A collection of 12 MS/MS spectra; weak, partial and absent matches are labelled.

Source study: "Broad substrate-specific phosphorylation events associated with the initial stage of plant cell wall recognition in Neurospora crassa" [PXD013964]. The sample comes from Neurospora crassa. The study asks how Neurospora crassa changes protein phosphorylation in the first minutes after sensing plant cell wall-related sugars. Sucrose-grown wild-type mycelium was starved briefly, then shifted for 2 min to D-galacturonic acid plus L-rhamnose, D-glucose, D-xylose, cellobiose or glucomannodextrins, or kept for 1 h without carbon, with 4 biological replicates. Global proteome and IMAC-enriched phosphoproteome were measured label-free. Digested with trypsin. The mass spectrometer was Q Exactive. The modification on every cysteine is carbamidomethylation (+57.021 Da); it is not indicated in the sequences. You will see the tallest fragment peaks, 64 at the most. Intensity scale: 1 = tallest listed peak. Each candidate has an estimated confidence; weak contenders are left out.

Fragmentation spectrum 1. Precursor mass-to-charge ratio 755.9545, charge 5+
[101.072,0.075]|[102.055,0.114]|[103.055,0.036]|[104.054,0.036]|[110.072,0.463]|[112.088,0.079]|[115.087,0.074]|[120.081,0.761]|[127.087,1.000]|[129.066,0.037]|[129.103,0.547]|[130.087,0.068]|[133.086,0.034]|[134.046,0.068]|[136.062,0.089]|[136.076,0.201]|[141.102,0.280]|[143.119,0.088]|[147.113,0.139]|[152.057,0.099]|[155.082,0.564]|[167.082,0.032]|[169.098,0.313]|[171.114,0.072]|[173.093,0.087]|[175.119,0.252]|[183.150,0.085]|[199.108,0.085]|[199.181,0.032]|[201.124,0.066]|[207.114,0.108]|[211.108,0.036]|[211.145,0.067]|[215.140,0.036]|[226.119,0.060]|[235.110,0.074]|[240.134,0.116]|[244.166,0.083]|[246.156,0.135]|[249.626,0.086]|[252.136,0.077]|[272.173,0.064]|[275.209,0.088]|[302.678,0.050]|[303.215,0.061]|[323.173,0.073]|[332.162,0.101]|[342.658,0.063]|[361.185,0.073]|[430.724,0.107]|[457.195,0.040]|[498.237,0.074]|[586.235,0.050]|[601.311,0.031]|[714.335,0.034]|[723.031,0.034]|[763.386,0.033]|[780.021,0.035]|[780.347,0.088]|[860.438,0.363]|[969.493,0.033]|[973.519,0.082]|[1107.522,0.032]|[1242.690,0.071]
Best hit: GPPAYANTGRDS(+79.97)LNGGDIHEEYHGLVLPTEEEKK picked at isotope +2 (confidence 0.45) or GPPAYANT(+79.97)GRDSLNGGDIHEEYHGLVLPTEEEKK picked at isotope +2 (confidence 0.20) or GPPAY(+79.97)ANTGRDSLNGGDIHEEYHGLVLPTEEEKK picked at isotope +2 (confidence 0.10) or GPPAY(+79.97)ANTGRDSLN(+0.98)GGDIHEEYHGLVLPTEEEKK picked at isotope +1 (confidence 0.10)
Annotated peaks, assuming the first: 102.055 [imm E], 110.072 [imm H], 112.088 [imm R-NH3], 127.087 [a2], 129.103 [y1-H2O], 130.087 [y1-NH3], 136.076 [imm Y], 147.113 [y1], 155.082 [b2], 252.136 [b3], 275.209 [y2], 323.173 [b4], 332.162 [internal PAY], 430.724 [y7++], 457.195 [internal PTEE], 586.235 [internal PTEEE], 714.335 [internal PTEEEK], 763.386 [y6], 860.438 [y7], 969.493 [y16++], 973.519 [y8], 1242.690 [y11]

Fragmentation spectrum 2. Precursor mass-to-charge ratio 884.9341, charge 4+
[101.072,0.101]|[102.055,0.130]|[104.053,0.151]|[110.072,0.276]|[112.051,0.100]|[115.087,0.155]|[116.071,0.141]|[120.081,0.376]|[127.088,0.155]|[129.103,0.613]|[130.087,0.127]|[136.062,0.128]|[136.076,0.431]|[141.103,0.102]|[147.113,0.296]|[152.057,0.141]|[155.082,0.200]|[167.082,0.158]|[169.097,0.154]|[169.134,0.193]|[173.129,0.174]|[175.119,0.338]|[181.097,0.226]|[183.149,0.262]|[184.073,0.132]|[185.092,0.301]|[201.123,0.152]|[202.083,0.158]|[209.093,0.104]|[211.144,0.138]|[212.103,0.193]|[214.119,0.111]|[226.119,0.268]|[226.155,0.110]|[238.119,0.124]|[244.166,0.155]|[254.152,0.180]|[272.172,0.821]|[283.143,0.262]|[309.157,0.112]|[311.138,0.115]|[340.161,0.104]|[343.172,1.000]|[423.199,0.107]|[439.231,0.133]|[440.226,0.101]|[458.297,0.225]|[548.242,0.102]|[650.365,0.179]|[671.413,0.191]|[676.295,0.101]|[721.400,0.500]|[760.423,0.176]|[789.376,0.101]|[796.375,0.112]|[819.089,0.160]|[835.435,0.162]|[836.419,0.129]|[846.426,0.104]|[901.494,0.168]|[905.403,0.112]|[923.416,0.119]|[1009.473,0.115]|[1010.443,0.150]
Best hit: RADPPIAPT(+79.97)PQNT(+79.97)PLNTAPISSHAQQPGVASIK picked at isotope +2 (confidence 0.55) or RADPPIAPT(+79.97)PQNTPLNT(+79.97)APISSHAQQPGVASIK picked at isotope +2 (confidence 0.10) or RADPPIAPT(+79.97)PQN(+0.98)T(+79.97)PLNTAPISSHAQQPGVASIK picked at isotope +1 (confidence 0.05) or RADPPIAPT(+79.97)PQNT(+79.97)PLN(+0.98)TAPISSHAQQPGVASIK picked at isotope +1 (confidence 0.05)
Annotated peaks, assuming the first: 101.072 [imm Q], 110.072 [imm H], 129.103 [y1-H2O], 130.087 [y1-NH3], 147.113 [y1], 201.123 [y4-NH3++], 212.103 [b4-NH3++], 254.152 [internal PGV], 283.143 [internal QPG], 340.161 [internal PQN], 343.172 [b3], 423.199 [b4-NH3], 440.226 [b4], 650.365 [b6], 671.413 [y7], 721.400 [b7], 760.423 [y15++], 901.494 [b9-H3PO4]

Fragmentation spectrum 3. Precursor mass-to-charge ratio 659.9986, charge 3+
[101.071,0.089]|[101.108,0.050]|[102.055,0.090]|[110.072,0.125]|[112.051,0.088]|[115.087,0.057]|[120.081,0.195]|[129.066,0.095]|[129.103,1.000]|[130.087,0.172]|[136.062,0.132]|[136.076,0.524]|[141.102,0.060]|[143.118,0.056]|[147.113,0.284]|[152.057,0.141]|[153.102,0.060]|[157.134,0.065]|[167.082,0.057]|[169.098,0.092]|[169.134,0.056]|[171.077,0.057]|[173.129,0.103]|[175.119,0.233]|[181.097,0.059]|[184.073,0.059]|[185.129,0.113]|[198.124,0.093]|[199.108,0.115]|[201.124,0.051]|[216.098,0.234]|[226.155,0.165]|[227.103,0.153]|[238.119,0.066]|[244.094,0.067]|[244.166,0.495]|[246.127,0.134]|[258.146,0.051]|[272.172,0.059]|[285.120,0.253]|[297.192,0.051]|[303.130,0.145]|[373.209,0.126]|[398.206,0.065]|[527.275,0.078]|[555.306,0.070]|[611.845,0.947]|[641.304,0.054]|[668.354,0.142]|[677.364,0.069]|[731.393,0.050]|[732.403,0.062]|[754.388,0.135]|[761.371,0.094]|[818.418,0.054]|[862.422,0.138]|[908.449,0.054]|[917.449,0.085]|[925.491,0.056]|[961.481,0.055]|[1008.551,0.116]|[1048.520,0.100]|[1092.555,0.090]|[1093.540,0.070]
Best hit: TNSIKPENGGTSRPIT(+79.97)PK picked at isotope +1 (confidence 0.50) or TNSIKPENGGTS(+79.97)RPITPK picked at isotope +1 (confidence 0.25) or TNSIKPENGGT(+79.97)SRPITPK picked at isotope +1 (confidence 0.15)
Annotated peaks, assuming the first: 101.108 [imm K], 102.055 [imm E], 129.103 [y1-H2O], 130.087 [y1-NH3], 147.113 [y1], 216.098 [b2], 226.155 [y2-H2O], 244.166 [y2], 285.120 [b3-H2O], 303.130 [b3], 398.206 [b4-H2O], 555.306 [y11-H3PO4++], 668.354 [y13-H3PO4++], 732.403 [y14-H3PO4++], 961.481 [y8-H2O], 1093.540 [y10]

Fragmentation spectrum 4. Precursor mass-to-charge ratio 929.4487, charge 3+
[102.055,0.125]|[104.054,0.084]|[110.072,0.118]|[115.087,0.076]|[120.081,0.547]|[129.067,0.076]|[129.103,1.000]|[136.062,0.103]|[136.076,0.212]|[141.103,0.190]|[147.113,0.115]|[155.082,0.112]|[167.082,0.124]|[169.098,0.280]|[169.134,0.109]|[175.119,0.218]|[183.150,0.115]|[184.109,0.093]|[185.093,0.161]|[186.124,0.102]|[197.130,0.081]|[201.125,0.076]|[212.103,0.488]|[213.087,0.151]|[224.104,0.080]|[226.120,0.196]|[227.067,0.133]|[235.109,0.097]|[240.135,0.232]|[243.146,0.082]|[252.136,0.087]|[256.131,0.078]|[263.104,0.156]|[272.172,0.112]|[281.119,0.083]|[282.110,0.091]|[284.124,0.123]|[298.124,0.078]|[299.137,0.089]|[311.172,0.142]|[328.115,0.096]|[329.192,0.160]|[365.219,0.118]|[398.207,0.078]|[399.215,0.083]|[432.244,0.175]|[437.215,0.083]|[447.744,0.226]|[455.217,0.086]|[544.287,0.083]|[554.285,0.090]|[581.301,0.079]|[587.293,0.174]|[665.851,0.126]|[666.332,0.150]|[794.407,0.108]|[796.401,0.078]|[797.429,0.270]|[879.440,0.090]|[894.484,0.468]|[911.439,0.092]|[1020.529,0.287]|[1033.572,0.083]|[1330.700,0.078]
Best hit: FDTPGPLSENVLSPNVGS(+79.97)PPLGSNGPR picked at isotope +1 (confidence 0.85)
Annotated peaks: 102.055 [imm E], 120.081 [imm F], 175.119 [y1], 235.109 [a2], 252.136 [internal PGP], 256.131 [internal TPG], 263.104 [b2], 272.172 [y2], 299.137 [internal SPN], 311.172 [internal PNV], 329.192 [y3], 365.219 [internal PGPL], 398.207 [internal SPNV], 399.215 [y8++], 447.744 [y9++], 587.293 [y6], 665.851 [y14-H3PO4++], 797.429 [y8], 894.484 [y9], 1020.529 [y11-H3PO4], 1330.700 [y14-H3PO4]

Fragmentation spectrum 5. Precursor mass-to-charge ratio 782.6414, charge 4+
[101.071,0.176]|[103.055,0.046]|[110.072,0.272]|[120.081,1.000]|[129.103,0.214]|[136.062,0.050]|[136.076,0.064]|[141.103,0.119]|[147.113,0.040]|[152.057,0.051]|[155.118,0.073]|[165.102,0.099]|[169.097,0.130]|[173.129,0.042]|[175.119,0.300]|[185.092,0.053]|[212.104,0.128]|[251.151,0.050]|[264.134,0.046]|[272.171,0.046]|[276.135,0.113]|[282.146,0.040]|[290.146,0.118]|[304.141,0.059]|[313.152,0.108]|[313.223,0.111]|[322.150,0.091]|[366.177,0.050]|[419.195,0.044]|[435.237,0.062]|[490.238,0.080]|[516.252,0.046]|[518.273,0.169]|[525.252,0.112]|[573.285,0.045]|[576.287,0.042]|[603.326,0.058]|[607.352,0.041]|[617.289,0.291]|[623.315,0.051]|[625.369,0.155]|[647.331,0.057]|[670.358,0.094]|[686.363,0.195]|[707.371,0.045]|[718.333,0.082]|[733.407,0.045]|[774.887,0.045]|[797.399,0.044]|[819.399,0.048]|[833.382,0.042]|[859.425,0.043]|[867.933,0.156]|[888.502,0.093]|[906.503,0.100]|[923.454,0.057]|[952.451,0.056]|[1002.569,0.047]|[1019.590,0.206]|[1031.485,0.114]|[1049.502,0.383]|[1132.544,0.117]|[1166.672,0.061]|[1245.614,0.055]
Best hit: KLAPNTPPSLFQPAPSHIT(+79.97)PPHTPTEDR picked at isotope +1 (confidence 0.98)
Annotated peaks: 101.071 [imm Q], 110.072 [imm H], 120.081 [imm F], 141.103 [internal AP-CO], 169.097 [internal AP], 175.119 [y1], 185.092 [internal PS], 212.104 [internal PN], 251.151 [internal HI], 264.134 [internal PPS-H2O], 276.135 [internal FQ], 282.146 [internal PPS], 290.146 [y2], 304.141 [internal PSH-H2O], 313.152 [internal PNT], 313.223 [b3], 322.150 [internal PSH], 435.237 [internal PSHI], 490.238 [internal PAPSH], 516.252 [y9-H2O++], 525.252 [y9++], 603.326 [internal PAPSHI], 607.352 [b6-H2O], 617.289 [y5], 623.315 [y11-H3PO4++], 625.369 [b6], 670.358 [internal PPSLFQ], 718.333 [y6], 819.399 [y15-H3PO4++], 867.933 [y16-H3PO4++], 888.502 [b9-H2O], 906.503 [b9], 952.451 [y8], 1002.569 [b10-NH3], 1019.590 [b10], 1031.485 [y9-H2O], 1049.502 [y9], 1132.544 [y10-H3PO4], 1245.614 [y11-H3PO4]

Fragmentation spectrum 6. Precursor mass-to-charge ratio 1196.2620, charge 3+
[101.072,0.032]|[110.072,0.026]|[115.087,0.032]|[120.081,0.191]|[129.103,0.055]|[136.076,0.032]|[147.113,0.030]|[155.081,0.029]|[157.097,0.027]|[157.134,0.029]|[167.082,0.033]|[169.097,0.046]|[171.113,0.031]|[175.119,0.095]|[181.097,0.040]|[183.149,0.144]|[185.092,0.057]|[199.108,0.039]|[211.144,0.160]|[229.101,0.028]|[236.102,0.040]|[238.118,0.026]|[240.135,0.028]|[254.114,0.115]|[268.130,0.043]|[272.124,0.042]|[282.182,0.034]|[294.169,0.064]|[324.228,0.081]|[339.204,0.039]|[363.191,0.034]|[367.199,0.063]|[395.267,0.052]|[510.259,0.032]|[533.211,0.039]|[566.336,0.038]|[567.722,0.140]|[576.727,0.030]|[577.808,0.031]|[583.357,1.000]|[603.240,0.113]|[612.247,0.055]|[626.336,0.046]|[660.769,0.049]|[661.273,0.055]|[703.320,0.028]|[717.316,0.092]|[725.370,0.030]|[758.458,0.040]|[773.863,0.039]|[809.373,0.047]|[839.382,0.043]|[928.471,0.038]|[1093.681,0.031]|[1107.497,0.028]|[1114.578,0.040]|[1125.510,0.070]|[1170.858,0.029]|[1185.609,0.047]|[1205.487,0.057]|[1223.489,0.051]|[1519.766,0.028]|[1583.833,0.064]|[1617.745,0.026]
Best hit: RHS(+79.97)FVDDGASAPLLAPSSLPTSIASVETDPPTLR picked at isotope +2 (confidence 0.98)
Annotated peaks: 110.072 [imm H], 120.081 [imm F], 157.097 [internal PS-CO], 167.082 [internal PS-H2O], 169.097 [internal AP], 171.113 [internal PT-CO], 175.119 [y1], 181.097 [internal PT-H2O], 183.149 [internal PL-CO], 185.092 [internal PS], 199.108 [internal PT], 211.144 [internal PL], 254.114 [internal PSS-H2O], 272.124 [internal PSS], 282.182 [internal APL], 294.169 [b2], 324.228 [internal PLL], 363.191 [b3-H3PO4], 395.267 [internal APLL], 510.259 [b4-H3PO4], 533.211 [b9++], 566.336 [y5-NH3], 567.722 [b10-H2O++], 576.727 [b10++], 583.357 [y5], 603.240 [b11-H2O++], 612.247 [b11++], 660.769 [b12++], 661.273 [b12++ M+1], 717.316 [b13++], 773.863 [b14++], 809.373 [b15++], 839.382 [b7-H3PO4], 928.471 [y8], 1114.578 [y10], 1125.510 [b11-H3PO4], 1185.609 [y11], 1205.487 [b11-H2O], 1223.489 [b11], 1519.766 [b15-H3PO4], 1583.833 [y15], 1617.745 [b15]

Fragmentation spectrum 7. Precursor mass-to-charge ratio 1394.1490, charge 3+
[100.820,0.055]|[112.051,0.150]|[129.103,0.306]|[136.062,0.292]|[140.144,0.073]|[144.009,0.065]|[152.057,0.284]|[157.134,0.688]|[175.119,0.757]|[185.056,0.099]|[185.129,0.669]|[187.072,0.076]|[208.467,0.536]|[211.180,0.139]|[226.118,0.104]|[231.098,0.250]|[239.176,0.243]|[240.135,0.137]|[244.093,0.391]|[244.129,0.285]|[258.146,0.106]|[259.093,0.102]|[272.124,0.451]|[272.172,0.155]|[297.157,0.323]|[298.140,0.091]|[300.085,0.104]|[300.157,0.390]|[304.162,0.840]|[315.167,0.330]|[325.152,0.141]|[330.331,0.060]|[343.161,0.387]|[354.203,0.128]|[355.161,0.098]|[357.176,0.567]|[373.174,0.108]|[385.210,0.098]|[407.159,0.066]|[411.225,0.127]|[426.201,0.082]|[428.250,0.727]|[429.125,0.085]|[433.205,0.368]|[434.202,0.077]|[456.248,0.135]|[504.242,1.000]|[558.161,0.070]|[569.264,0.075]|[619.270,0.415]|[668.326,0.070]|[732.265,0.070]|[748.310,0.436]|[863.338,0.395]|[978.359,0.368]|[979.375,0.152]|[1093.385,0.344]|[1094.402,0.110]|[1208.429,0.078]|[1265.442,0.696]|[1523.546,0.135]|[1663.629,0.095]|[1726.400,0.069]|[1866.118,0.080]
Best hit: LADGVTEEDEEKDDDADS(+79.97)MLDS(+79.97)DEEGDDDDEDAEER picked at isotope +2 (confidence 0.55) or LADGVT(+79.97)EEDEEKDDDADS(+79.97)MLDSDEEGDDDDEDAEER picked at isotope +2 (confidence 0.20) or LADGVT(+79.97)EEDEEKDDDADSMLDS(+79.97)DEEGDDDDEDAEER picked at isotope +2 (confidence 0.15)
Annotated peaks, assuming the first: 157.134 [a2], 175.119 [y1], 185.129 [b2], 187.072 [internal AD], 231.098 [internal TE], 240.135 [internal EK-H2O], 244.093 [internal ADG], 244.129 [internal KD], 258.146 [internal EK], 259.093 [internal EE], 272.124 [internal DGV], 300.157 [b3], 304.162 [y2], 343.161 [internal ADGV], 355.161 [internal EKD-H2O], 357.176 [b4], 373.174 [internal EKD], 428.250 [a5], 433.205 [y3], 456.248 [b5], 504.242 [y4], 619.270 [y5], 668.326 [b7-H2O], 748.310 [y6], 863.338 [y7], 978.359 [y8], 1093.385 [y9], 1208.429 [y10], 1265.442 [y11], 1523.546 [y13]

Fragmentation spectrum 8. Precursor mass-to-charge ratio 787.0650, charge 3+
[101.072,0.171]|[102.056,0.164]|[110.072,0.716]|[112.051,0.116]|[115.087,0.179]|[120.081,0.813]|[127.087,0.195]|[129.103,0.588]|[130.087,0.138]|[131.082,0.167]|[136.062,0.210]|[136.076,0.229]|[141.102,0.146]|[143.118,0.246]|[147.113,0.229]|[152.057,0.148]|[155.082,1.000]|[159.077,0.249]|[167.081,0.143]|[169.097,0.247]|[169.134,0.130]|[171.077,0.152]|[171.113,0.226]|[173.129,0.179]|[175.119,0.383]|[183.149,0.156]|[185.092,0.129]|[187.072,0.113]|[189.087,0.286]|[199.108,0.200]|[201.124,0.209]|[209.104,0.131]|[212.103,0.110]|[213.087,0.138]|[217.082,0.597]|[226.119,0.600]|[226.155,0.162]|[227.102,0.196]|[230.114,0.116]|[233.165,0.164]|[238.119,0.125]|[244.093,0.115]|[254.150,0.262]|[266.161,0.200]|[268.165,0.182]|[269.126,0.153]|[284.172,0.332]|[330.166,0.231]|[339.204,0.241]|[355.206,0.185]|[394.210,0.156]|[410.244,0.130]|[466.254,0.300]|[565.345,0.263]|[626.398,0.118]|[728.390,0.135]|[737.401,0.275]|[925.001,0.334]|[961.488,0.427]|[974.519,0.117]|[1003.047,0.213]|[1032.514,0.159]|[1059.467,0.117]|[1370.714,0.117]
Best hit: GTPGVGTTIRPTSGSSLGS(+79.97)PLAHK picked at isotope +1 (confidence 0.50) or GTPGVGTTIRPTSGSS(+79.97)LGSPLAHK picked at isotope +1 (confidence 0.10) or GTPGVGTTIRPTSGS(+79.97)SLGSPLAHK picked at isotope +1 (confidence 0.10) or GTPGVGTTIRPTS(+79.97)GSSLGSPLAHK picked at isotope +1 (confidence 0.05)
Annotated peaks, assuming the first: 110.072 [imm H], 129.103 [y1-H2O], 130.087 [y1-NH3], 131.082 [a2], 147.113 [y1], 159.077 [b2], 238.119 [b3-H2O], 254.150 [internal PGV], 266.161 [y2-H2O], 284.172 [y2], 355.206 [y3], 394.210 [b5-H2O], 565.345 [y5], 925.001 [y19-H3PO4++], 1003.047 [y21-H3PO4++]

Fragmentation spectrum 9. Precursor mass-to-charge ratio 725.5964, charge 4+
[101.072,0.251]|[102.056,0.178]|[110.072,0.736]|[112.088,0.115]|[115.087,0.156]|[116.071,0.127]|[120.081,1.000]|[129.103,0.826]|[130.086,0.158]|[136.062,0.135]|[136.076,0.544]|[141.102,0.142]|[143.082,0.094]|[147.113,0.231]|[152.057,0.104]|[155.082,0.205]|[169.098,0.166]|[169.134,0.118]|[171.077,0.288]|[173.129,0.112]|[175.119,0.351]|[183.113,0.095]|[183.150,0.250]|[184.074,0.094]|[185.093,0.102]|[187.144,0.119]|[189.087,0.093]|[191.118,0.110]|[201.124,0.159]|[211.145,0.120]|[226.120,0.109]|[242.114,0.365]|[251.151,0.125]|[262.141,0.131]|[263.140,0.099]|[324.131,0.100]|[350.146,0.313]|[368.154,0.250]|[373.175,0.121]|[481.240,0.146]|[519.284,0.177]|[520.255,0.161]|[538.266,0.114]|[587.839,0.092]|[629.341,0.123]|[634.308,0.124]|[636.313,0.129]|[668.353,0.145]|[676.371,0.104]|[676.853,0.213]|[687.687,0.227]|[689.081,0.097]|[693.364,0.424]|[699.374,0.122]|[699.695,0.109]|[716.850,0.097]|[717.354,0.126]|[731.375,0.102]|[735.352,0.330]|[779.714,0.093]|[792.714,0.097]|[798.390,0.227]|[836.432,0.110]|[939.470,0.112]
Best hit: ETHLGPLSSPFSRS(+79.97)PSTSTITDKEDK picked at isotope +2 (confidence 0.35) or ETHLGPLSSPFS(+79.97)RSPSTSTITDKEDK picked at isotope +2 (confidence 0.10) or ETHLGPLSS(+79.97)PFSRSPSTSTITDKEDK picked at isotope +2 (confidence 0.10) or ETHLGPLSSPFSRSPSTS(+79.97)TITDKEDK picked at isotope +2 (confidence 0.10)
Annotated peaks, assuming the first: 102.056 [a1], 110.072 [imm H], 112.088 [imm R-NH3], 120.081 [imm F], 129.103 [y1-H2O], 130.086 [y1-NH3], 147.113 [y1], 262.141 [y2], 350.146 [b3-H2O], 368.154 [b3], 373.175 [y3-H2O], 481.240 [b4], 519.284 [y4], 520.255 [b5-H2O], 538.266 [b5], 634.308 [y5], 717.354 [y6-H2O], 735.352 [y6], 939.470 [y17-H3PO4++]

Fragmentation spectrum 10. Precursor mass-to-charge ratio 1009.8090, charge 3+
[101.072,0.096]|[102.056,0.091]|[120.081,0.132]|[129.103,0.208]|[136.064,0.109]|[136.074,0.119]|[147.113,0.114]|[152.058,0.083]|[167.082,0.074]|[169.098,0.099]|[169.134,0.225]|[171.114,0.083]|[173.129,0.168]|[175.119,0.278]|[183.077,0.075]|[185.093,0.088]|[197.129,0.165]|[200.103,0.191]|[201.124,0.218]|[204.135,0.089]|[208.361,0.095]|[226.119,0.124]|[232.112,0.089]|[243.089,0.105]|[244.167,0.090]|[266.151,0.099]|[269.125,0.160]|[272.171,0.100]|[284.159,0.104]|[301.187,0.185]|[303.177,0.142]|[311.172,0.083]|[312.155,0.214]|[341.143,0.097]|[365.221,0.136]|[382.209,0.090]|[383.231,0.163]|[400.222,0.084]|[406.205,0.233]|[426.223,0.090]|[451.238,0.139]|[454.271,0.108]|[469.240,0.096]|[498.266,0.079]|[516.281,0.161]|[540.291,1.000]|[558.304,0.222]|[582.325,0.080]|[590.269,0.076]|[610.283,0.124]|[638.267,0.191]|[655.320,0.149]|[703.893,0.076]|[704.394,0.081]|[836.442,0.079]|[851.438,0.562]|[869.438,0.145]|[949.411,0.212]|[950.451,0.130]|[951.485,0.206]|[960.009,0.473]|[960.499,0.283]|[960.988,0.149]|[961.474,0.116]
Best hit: TVAQSIPVDPSNPQDGSDGIVPVDPAS(+79.97)GAR picked at isotope +1 (confidence 0.60)
Annotated peaks: 101.072 [imm Q], 173.129 [a2], 175.119 [y1], 201.124 [b2], 244.167 [a3], 303.177 [y3], 312.155 [internal PVD], 341.143 [internal PQD], 382.209 [b4-H2O], 400.222 [b4], 426.223 [y9-H3PO4++], 469.240 [b5-H2O], 540.291 [y6-H3PO4], 582.325 [b6-H2O], 610.283 [internal PVDPSN], 638.267 [y6], 655.320 [y7-H3PO4], 851.438 [y9-H3PO4], 949.411 [y9]

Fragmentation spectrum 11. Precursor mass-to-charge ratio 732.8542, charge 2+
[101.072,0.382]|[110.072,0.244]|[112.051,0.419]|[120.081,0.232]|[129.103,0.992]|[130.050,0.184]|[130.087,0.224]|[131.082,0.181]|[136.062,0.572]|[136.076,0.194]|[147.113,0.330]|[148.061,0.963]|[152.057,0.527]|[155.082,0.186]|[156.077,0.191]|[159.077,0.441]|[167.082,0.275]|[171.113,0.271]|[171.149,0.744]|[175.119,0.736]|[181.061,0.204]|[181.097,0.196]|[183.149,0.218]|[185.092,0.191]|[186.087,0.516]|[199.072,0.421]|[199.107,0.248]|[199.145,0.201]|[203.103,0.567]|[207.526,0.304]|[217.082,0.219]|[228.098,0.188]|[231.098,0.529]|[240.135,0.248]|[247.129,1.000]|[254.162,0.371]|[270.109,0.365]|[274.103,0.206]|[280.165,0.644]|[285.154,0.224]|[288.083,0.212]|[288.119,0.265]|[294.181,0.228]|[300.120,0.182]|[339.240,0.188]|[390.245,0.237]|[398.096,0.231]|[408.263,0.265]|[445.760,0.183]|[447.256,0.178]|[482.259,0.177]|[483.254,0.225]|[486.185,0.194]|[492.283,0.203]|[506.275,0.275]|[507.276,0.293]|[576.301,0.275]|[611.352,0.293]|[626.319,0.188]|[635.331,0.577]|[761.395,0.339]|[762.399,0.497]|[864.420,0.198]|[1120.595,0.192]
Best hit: TES(+79.97)PIKPTVGQVE (confidence 0.50)
Annotated peaks: 101.072 [imm Q], 130.050 [y1-H2O], 148.061 [y1], 203.103 [a2], 231.098 [b2], 247.129 [y2], 300.120 [b3-H3PO4], 398.096 [b3], 1120.595 [b11-H3PO4]

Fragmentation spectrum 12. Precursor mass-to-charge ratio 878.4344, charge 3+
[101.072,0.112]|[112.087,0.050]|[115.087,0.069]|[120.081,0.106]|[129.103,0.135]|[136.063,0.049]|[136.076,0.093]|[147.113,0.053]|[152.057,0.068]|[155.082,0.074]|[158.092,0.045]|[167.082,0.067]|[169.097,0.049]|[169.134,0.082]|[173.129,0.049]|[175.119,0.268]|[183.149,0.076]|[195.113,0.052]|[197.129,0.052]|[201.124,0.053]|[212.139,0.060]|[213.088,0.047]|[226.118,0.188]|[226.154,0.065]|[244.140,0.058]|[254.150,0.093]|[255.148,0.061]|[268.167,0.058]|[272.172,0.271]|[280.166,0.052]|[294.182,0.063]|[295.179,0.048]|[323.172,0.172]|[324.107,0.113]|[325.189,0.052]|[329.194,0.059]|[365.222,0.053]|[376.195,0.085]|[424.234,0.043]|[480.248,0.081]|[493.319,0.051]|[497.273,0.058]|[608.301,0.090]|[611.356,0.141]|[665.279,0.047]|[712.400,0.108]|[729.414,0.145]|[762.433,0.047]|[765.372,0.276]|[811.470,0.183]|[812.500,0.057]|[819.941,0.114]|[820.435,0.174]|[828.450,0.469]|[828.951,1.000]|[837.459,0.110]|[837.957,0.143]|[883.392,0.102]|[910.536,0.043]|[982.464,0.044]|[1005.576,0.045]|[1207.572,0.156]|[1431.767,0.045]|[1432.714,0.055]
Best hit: KPSALAST(+79.97)PGLPPQPQVAFSSDNSR picked at isotope +1 (confidence 0.40) or KPSALAS(+79.97)TPGLPPQPQVAFSSDNSR picked at isotope +1 (confidence 0.25) or KPS(+79.97)ALASTPGLPPQPQVAFSSDNSR picked at isotope +1 (confidence 0.20)
Annotated peaks, assuming the first: 101.072 [imm Q], 112.087 [imm R-NH3], 120.081 [imm F], 158.092 [y1-NH3], 175.119 [y1], 226.154 [b2], 244.140 [y2-H2O], 295.179 [b3-H2O], 376.195 [y3], 765.372 [y14++], 883.392 [y8], 982.464 [y9], 1005.576 [b11-H3PO4], 1207.572 [y11]